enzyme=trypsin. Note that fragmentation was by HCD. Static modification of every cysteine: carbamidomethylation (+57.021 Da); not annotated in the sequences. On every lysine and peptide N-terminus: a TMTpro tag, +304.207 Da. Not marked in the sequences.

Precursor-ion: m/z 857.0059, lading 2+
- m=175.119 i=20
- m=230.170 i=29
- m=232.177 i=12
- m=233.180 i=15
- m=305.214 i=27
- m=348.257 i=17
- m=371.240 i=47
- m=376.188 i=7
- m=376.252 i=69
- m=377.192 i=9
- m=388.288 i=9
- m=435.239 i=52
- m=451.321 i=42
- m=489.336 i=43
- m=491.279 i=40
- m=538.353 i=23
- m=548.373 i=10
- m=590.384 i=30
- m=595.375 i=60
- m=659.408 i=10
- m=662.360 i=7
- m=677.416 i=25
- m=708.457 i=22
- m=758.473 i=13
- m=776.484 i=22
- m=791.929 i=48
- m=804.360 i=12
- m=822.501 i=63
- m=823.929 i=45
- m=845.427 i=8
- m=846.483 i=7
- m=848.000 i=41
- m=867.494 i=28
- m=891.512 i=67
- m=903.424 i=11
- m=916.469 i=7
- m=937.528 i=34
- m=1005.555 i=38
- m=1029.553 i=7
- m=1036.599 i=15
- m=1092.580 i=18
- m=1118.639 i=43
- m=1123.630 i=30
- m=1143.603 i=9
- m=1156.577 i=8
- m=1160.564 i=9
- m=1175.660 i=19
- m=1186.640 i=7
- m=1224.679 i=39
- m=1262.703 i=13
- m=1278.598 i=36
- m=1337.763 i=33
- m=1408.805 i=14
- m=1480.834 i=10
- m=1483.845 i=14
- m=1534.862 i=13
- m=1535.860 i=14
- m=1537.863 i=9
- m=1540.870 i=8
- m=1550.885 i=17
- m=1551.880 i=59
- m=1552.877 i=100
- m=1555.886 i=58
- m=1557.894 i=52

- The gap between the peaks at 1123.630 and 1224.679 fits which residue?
  A difference of 101.049 is observed; it matches threonine (T), residue mass 101.048.

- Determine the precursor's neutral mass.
  Neutral mass = 2 × (m/z − 1.00728) = 1711.997 Da.

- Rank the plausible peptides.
  #1 ALTSVDNLGSK: very high

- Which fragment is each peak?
  451.321 -> y1 +K | 538.353 -> y2 +S | 595.375 -> y3 +G | 708.457 -> y4 +L | 822.501 -> y5 +N | 937.528 -> y6 +D | 1036.599 -> y7 +V | 1123.630 -> y8 +S | 1224.679 -> y9 +T | 1337.763 -> y10 +L | 376.252 -> b1 +A | 489.336 -> b2 +L | 590.384 -> b3 +T | 677.416 -> b4 +S | 776.484 -> b5 +V | 891.512 -> b6 +D | 1005.555 -> b7 +N | 1118.639 -> b8 +L | 1175.660 -> b9 +G | 1262.703 -> b10 +S | 659.408 -> b4-H2O | 758.473 -> b5-H2O | 348.257 -> a1 | 848.000 -> precursor-H2O++ | 305.214 -> intact tag

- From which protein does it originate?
  Endonuclease domain-containing 1 protein (Endod1, Q8C522), residues 117 to 127.

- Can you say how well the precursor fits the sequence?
  Computed m/z 857.0055, giving +0.4 ppm error.

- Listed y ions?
  y1, y2, y3, y4, y5, y6, y7, y8, y9 and y10.